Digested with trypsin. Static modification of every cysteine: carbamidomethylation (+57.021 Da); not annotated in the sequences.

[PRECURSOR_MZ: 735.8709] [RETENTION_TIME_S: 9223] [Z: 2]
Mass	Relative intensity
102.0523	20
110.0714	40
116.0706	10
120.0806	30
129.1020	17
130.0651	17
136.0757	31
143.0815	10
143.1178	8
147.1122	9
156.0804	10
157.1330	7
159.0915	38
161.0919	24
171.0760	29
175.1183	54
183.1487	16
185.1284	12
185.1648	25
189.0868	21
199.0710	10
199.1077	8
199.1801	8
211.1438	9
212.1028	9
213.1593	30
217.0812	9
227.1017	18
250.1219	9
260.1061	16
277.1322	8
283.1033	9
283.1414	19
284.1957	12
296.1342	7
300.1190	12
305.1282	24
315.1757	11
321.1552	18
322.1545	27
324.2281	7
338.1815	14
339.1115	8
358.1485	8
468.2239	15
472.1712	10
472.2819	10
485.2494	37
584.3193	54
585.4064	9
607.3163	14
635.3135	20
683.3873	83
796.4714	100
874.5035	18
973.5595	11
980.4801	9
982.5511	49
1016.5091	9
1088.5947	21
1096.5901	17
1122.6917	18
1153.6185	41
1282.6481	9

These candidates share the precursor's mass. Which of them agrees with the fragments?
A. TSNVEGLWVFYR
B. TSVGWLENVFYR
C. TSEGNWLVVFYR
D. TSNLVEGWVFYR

Result: C, TSEGNWLVVFYR.

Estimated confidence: confident
Assignments: [(120.0806, "F immonium"), (136.0757, "Y immonium"), (159.0915, "W immonium"), (161.0919, "a2"), (171.0760, "b2-H2O"), (175.1183, "y1"), (185.1648, "internal LV-CO"), (189.0868, "b2"), (199.0710, "internal SE-H2O"), (213.1593, "internal LV"), (217.0812, "internal SE"), (300.1190, "b3-H2O"), (321.1552, "y2-NH3"), (338.1815, "y2"), (358.1485, "internal GNW"), (468.2239, "y3-NH3"), (472.1712, "b5-NH3"), (485.2494, "y3"), (584.3193, "y4"), (683.3873, "y5"), (796.4714, "y6"), (982.5511, "y7"), (1096.5901, "y8"), (1153.6185, "y9"), (1282.6481, "y10")]